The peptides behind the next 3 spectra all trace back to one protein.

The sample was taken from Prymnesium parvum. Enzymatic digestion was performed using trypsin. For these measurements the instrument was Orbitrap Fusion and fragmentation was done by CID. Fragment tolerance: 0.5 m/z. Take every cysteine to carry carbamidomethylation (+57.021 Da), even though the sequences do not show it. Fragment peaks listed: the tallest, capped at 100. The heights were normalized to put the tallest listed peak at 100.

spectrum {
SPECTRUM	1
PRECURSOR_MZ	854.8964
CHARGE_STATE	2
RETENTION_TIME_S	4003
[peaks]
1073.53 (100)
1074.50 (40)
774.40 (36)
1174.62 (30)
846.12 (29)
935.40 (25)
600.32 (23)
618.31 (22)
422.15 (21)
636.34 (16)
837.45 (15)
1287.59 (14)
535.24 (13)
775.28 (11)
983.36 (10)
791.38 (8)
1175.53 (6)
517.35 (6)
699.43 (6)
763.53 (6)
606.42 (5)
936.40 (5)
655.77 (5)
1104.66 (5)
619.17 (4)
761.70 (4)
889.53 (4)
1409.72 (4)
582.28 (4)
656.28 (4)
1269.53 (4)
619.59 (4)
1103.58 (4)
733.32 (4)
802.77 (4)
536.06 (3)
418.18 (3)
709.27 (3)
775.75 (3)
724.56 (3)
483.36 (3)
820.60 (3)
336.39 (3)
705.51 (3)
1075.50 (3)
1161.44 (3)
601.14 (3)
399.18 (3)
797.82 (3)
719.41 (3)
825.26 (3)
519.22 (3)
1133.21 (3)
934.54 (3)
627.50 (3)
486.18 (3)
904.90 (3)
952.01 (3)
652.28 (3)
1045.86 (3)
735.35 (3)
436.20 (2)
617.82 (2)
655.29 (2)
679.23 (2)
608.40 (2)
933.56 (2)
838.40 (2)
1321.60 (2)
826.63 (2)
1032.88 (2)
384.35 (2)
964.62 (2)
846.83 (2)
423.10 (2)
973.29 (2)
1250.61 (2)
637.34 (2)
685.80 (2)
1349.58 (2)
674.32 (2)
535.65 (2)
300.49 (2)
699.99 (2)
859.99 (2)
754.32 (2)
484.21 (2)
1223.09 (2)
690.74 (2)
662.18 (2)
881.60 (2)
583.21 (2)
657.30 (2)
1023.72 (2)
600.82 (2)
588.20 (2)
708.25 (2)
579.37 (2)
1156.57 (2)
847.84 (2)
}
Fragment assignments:
422.15  y3
606.42  y5
774.40  y7
1073.53  y10
1321.60  y12
636.34  b7
733.32  b8
935.40  b10
1103.58  b12
1287.59  b14
618.31  b7-H2O
1269.53  b14-H2O
608.40  a7
535.24  y4 or b6
1174.62  y11 or b13
846.12  p-H2O++
423.10  y3 isotope
619.17  b7-H2O isotope
637.34  b7 isotope
775.28  y7 isotope
936.40  b10 isotope
1074.50  y10 isotope
Peptide call: VSGGSFTPSDPAAICSR
P(correct): 99%
Also possible: n/a

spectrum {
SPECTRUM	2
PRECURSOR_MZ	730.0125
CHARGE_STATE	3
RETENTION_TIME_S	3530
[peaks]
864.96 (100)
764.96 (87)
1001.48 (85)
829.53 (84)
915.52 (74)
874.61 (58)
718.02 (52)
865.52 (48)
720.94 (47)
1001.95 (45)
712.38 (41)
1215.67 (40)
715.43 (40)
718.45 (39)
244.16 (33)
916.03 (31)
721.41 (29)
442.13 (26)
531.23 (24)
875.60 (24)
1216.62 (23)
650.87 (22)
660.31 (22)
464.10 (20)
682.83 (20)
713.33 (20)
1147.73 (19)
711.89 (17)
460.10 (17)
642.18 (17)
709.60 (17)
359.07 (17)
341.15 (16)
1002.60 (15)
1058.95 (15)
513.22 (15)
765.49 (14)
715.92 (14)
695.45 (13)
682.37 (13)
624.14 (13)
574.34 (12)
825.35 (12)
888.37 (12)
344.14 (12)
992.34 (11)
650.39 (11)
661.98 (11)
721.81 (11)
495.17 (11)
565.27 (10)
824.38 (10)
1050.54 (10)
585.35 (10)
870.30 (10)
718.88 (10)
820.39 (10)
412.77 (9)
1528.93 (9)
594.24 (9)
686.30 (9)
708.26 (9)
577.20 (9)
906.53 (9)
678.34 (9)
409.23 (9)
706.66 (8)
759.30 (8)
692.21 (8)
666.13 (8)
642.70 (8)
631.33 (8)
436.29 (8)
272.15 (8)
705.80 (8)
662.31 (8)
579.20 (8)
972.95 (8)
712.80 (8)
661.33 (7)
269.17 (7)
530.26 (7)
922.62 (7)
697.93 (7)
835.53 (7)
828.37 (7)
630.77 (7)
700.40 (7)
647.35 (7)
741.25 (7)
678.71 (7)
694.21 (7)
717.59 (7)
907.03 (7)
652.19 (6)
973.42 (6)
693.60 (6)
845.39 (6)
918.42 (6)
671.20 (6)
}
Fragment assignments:
436.29  y4
650.39  y6
835.53  y8
922.62  y9
530.26  y10++
594.24  y11++
650.87  y12++
715.43  y13++
1528.93  y14
764.96  y14++
829.53  y15++
864.96  y16++
577.20  y16+++
915.52  y17++
972.95  y18++
1001.95  y19++
1058.95  y20++
244.16  b3
359.07  b4
460.10  b5
531.23  b6
660.31  b7
759.30  b8
888.37  b9
565.27  b11++
705.80  b14++
341.15  b4-H2O
442.13  b5-H2O
513.22  b6-H2O
741.25  b8-H2O
870.30  b9-H2O
918.42  b18-H2O++
642.18  b7-H2O or y12-H2O++
706.66  y20+++ or y13-H2O++
661.33  b7 isotope
Peptide call: ADGDTAEVELQHSGQTITTSK
P(correct): 99%
Also possible: n/a

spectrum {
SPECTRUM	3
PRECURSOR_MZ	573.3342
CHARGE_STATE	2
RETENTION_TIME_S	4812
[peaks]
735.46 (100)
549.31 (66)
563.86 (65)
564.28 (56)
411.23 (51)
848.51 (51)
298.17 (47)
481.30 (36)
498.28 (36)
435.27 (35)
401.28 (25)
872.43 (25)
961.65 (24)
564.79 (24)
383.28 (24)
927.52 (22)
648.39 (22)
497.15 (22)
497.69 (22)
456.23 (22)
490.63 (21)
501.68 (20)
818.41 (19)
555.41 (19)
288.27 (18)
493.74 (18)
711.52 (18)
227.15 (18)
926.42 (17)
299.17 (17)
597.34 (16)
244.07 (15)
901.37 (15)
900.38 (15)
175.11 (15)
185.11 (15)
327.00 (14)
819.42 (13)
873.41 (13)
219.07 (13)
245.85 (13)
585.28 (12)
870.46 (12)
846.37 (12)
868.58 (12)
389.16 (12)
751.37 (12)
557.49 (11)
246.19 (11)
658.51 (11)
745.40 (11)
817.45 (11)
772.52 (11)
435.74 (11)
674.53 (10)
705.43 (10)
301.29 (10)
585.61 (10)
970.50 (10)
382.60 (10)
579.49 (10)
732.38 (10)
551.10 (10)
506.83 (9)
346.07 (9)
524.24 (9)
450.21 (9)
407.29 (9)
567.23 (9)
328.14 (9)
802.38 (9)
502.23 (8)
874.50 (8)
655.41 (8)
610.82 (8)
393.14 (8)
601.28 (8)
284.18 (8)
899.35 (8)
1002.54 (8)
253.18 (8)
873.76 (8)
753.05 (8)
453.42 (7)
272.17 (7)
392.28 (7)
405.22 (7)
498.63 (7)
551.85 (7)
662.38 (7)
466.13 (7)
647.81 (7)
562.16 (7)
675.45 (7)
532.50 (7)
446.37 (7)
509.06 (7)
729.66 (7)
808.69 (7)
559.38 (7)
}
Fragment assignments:
175.11  y1
435.27  y3
549.31  y4
648.39  y5
735.46  y6
848.51  y7
961.65  y8
481.30  y8++
185.11  b2
298.17  b3
411.23  b4
498.28  b5
597.34  b6
711.52  b7
808.69  b8
579.49  b6-H2O
383.28  a4
563.86  p-H2O++
Peptide call: AILISVNPYR
P(correct): 99%
Also possible: n/a

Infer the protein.
Myosin motor domain-containing protein (AB1Y20_003988, A0AB34J8H1).